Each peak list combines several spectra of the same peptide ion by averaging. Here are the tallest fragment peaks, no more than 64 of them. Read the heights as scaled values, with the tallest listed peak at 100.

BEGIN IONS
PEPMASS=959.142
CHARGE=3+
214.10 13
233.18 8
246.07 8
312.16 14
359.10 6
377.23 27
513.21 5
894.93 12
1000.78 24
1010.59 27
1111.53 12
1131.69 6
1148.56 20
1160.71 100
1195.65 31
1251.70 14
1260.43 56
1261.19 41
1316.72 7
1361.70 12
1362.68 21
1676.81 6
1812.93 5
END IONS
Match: IDQLSSDVQTLNAKVDQLSNDVN(+0.98)AMR
Confidence in the match: 45%
Next best: IDQLSSDVQTLNAKVDQLSN(+0.98)DVNAMR - 10%
The fragments leave the site open.
Peak annotations for the first candidate: 359.10 [y(3)-H2O], 377.23 [y(3)], 894.93 [y(16)^2], 1000.78 [y(18)-H2O^2], 1131.69 [y(10)-NH3], 1148.56 [y(10)], 1260.43 [y(23)^2], 1362.68 [y(12)]

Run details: Source organism: Escherichia coli. Fragment ions were generated by HCD. The fragment scans are low resolution (about ±0.5 m/z).